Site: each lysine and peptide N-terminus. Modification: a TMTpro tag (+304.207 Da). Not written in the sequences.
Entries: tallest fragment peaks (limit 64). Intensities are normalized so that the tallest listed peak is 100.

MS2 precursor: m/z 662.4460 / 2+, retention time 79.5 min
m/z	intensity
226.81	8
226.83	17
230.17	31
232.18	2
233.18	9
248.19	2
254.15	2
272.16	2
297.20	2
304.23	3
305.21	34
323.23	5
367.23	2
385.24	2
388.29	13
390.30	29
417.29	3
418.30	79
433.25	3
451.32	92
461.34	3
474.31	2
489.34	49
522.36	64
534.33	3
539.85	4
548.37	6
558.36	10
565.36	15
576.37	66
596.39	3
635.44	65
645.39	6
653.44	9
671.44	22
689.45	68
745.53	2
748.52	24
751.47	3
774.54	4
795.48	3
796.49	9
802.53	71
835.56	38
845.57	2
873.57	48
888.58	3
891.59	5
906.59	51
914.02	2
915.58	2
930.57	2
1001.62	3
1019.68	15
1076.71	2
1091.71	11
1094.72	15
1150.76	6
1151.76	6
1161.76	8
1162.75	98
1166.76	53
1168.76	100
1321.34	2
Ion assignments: {"254.15": "ASI-H2O internal", "272.16": "ASI internal", "305.21": "whole tag", "385.24": "ASIL internal", "390.30": "a1", "418.30": "b1", "451.32": "y1", "461.34": "a2", "489.34": "b2", "522.36": "y2", "548.37": "a3", "558.36": "b3-H2O", "576.37": "b3", "635.44": "y3", "653.44": "precursor-H2O^2", "671.44": "b4-H2O", "689.45": "b4", "748.52": "y4", "774.54": "a5", "802.53": "b5", "835.56": "y5", "845.57": "a6", "873.57": "b6", "888.58": "y6-H2O", "906.59": "y6"}
Candidate sequences:
1. LASILAK [moderate]
2. IASLLAK [very low]
I/L variants: identical fragment masses.

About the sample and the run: Proteolytic enzyme: trypsin. Acquisition was done on Orbitrap Fusion Lumos.